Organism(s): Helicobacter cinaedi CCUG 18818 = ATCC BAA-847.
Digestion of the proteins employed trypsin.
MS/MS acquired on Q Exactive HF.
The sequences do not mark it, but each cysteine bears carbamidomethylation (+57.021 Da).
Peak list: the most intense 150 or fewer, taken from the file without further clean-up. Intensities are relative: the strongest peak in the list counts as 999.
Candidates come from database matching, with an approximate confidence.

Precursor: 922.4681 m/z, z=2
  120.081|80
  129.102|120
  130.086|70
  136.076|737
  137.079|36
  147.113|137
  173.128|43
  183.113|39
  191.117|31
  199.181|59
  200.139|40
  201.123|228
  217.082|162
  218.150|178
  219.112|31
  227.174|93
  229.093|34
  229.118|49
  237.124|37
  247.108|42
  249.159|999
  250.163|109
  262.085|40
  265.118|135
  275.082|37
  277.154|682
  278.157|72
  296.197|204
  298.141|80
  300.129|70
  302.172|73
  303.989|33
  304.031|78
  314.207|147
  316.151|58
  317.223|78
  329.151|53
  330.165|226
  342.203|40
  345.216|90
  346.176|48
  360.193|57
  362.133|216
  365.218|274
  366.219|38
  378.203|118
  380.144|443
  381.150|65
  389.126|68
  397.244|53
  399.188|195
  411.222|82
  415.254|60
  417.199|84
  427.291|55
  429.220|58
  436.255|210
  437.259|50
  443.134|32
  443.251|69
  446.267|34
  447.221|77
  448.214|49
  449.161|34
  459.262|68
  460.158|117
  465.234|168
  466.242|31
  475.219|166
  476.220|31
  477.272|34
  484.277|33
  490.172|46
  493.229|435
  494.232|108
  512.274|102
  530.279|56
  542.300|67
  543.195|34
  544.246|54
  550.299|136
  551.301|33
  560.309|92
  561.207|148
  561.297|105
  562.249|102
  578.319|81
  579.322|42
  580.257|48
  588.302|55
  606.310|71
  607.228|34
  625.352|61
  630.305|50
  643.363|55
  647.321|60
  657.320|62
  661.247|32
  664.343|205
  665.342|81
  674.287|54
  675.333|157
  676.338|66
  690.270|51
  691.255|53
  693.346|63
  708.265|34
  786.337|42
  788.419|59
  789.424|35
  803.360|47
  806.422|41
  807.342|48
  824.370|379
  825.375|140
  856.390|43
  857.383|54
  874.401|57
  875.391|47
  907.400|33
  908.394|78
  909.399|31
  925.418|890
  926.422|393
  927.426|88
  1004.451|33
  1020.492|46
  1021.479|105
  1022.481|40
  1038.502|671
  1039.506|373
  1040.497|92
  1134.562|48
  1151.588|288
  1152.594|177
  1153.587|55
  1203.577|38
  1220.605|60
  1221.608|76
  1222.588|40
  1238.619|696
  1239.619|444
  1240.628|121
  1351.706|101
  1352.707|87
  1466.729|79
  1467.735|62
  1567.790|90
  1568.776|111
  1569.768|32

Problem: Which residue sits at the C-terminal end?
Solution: Residue: lysine (K).

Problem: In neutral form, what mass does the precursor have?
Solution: 1842.922 Da, which is the difference m/z − 1.00728 multiplied by 2.

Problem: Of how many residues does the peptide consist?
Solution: Length: 16 residues.

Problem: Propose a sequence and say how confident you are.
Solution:
#1 IYTDISLLTCNNAFAK (99%)

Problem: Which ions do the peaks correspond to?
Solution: 120.081 immonium F | 129.102 y1-H2O | 130.086 y1-NH3 | 136.076 immonium Y | 137.079 immonium Y iso1 | 147.113 y1 | 191.117 internal-AF-CO | 199.181 internal-LL-CO | 200.139 y2-H2O | 201.123 y2-NH3 | 217.082 internal-TD | 218.150 y2 | 219.112 internal-AF | 227.174 internal-LL | 229.093 internal-NN | 229.118 internal-DI | 237.124 internal-YT-CO | 247.108 internal-YT-H2O | 249.159 a2 | 250.163 a2 iso1 | 262.085 internal-TC | 265.118 internal-YT | 275.082 internal-CN | 277.154 b2 | 278.157 b2 iso1 | 296.197 internal-ISL-H2O | 298.141 internal-DIS-H2O | 300.129 internal-NNA | 314.207 internal-ISL | 316.151 internal-DIS | 330.165 internal-TDI | 360.193 b3-H2O | 362.133 internal-YTD-H2O | 365.218 y3 | 366.219 y3 iso1 | 378.203 b3 | 380.144 internal-YTD | 381.150 internal-YTD iso1 | 389.126 internal-CNN | 415.254 internal-SLLT | 417.199 internal-TDIS | 427.291 internal-ISLL | 436.255 y4 | 437.259 y4 iso1 | 460.158 internal-CNNA | 465.234 a4 | 466.242 a4 iso1 | 475.219 b4-H2O | 476.220 b4-H2O iso1 | 490.172 internal-TCNN | 493.229 b4 | 494.232 b4 iso1 | 550.299 y5 | 551.301 y5 iso1 | 578.319 a5 | 579.322 a5 iso1 | 588.302 b5-H2O | 606.310 b5 | 664.343 y6 | 665.342 y6 iso1 | 675.333 b6-H2O | 676.338 b6-H2O iso1 | 693.346 b6 | 788.419 b7-H2O | 789.424 b7-H2O iso1 | 806.422 b7 | 807.342 y7-NH3 | 824.370 y7 | 825.375 y7 iso1 | 907.400 y8-H2O | 908.394 y8-NH3 | 909.399 y8-NH3 iso1 | 925.418 y8 | 926.422 y8 iso1 | 927.426 y8 iso2 | 1020.492 y9-H2O | 1021.479 y9-NH3 | 1022.481 y9-NH3 iso1 | 1038.502 y9 | 1039.506 y9 iso1 | 1134.562 y10-NH3 | 1151.588 y10 | 1152.594 y10 iso1 | 1220.605 y11-H2O | 1221.608 y11-H2O iso1 | 1238.619 y11 | 1239.619 y11 iso1 | 1240.628 y11 iso2 | 1351.706 y12 | 1352.707 y12 iso1 | 1466.729 y13 | 1467.735 y13 iso1 | 1567.790 y14